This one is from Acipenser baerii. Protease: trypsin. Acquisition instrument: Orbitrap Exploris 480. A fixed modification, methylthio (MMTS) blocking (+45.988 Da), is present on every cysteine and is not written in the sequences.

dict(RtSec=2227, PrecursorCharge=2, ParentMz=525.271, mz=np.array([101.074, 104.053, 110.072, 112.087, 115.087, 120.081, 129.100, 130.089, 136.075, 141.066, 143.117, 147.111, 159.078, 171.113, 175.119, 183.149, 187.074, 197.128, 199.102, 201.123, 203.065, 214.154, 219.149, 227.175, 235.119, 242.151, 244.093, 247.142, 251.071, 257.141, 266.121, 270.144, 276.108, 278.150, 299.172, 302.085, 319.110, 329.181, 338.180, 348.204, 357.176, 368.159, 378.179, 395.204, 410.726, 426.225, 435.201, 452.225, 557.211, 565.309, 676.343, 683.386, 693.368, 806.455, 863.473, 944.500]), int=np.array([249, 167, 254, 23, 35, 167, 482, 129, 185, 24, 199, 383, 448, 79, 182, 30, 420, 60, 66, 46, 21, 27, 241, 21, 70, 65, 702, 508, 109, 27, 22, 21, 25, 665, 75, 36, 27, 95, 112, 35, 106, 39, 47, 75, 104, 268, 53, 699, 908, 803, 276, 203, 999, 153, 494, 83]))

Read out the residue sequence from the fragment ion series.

The 2+ precursor at m/z 525.271 corresponds to a neutral mass of 1048.527 Da.

Here is the y series, read from the C-terminus and starting from water plus a proton (19.018):
y1 175.119: +156.101 = R
y2 338.180: +163.061 = Y
y3 395.204: +57.024 = G
y4 452.225: +57.021 = G
y5 565.309: +113.084 = L/I
y6 693.368: +128.059 = Q
y7 806.455: +113.087 = L/I
y8 863.473: +57.018 = G
From the final y ion to the full peptide (MH+): 186.06 = possibly W, or A + D, or E + G

b series, N-terminal residue first, counted from a proton (1.007):
b? 187.074: +186.067 = possibly W, or A + D, or E + G
b? 244.093: +57.019 = G
b? 357.176: +113.083 = L/I

Combined: (186.067 Da)GLQLGGYR. These steps give only the mass of each gap. Mass does not tell L from I, so L stands for either.

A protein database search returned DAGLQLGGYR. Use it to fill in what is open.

186.067 = DA (calculated 186.064)
Whole peptide: calculated 1048.530 Da, measured 1048.527.

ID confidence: 99%
Peak identities:
  112.087 Imm-R-NH3
  136.075 Imm-Y
  143.117 internal GL-CO
  159.078 a2
  171.113 internal GL
  175.119 y1
  187.074 b2
  214.154 internal LQ-CO
  242.151 internal LQ
  244.093 b3
  299.172 internal GLQ
  329.181 a4
  338.180 y2
  357.176 b4
  378.179 y3-NH3
  395.204 y3
  435.201 y4-NH3
  452.225 y4
  565.309 y5
  676.343 y6-NH3
  693.368 y6
  806.455 y7
  863.473 y8